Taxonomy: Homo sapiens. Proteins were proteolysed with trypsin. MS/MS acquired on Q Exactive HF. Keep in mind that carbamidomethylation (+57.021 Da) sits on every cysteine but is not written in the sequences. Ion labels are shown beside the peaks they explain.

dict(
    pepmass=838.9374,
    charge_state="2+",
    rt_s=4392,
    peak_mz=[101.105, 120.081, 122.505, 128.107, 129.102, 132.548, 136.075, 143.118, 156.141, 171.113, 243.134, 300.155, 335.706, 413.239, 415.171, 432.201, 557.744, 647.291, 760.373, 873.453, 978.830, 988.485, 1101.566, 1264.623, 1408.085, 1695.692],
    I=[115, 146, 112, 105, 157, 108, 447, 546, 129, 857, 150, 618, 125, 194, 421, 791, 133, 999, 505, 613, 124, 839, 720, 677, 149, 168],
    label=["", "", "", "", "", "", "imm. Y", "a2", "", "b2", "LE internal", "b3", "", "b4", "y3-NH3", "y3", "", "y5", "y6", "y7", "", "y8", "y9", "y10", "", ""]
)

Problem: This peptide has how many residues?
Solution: 14 residues in total.

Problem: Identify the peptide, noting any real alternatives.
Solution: GLELYLDLLSQPCR (confidence 99%)

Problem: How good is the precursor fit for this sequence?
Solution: -0.1 ppm, based on a calculated m/z of 838.9374.

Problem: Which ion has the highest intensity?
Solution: It is y5 at m/z 647.291: the last 5 residues (SQPCR), charge 1+.